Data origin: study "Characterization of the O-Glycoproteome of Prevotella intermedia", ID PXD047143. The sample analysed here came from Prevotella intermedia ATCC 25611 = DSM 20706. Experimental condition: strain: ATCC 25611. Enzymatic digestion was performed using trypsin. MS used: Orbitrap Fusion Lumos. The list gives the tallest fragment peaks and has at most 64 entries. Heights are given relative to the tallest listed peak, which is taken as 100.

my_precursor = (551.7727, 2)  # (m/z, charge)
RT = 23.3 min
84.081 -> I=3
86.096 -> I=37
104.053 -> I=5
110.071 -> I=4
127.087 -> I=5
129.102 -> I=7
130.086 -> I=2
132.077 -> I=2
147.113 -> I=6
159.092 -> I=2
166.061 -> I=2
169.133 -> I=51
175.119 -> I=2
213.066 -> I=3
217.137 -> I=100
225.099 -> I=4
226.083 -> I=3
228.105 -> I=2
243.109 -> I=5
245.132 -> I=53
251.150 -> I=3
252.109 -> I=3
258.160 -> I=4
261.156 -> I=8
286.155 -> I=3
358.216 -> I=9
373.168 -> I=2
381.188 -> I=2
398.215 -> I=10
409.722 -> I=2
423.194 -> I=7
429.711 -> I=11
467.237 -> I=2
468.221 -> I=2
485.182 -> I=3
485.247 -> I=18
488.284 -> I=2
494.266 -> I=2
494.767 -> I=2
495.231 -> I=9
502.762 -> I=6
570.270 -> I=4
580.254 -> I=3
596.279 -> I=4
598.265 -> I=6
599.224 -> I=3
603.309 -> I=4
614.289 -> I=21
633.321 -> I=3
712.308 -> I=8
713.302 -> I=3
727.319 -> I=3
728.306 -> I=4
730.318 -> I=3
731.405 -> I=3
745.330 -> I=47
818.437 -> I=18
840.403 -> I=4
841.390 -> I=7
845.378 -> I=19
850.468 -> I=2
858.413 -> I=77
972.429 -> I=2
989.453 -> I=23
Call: IMLMESHNK
Probability: 0.99
PTMs: none; Mass error: -0.2 ppm; Intensity explained: 72%; Cleavages seen: 8 of 8; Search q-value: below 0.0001; Residues the ladder does not order: none
Assignments:
| m/z | ion |
|---|---|
| 84.081 | K-NH3 immonium |
| 86.096 | L/I immonium |
| 104.053 | M immonium |
| 110.071 | H immonium |
| 129.102 | y1-H2O |
| 130.086 | y1-NH3 |
| 147.113 | y1 |
| 217.137 | a2 |
| 225.099 | int. SH |
| 245.132 | b2 |
| 252.109 | int. HN |
| 261.156 | y2 |
| 358.216 | b3 |
| 373.168 | y6^2 |
| 381.188 | y3-NH3 |
| 398.215 | y3 |
| 429.711 | y7^2 |
| 467.237 | y4-H2O |
| 468.221 | y4-NH3 |
| 485.182 | int. MESH |
| 485.247 | y4 |
| 495.231 | y8^2 |
| 596.279 | y5-H2O |
| 614.289 | y5 |
| 727.319 | y6-H2O |
| 728.306 | y6-NH3 |
| 745.330 | y6 |
| 840.403 | y7-H2O |
| 841.390 | y7-NH3 |
| 858.413 | y7 |
| 972.429 | y8-NH3 |
| 989.453 | y8 |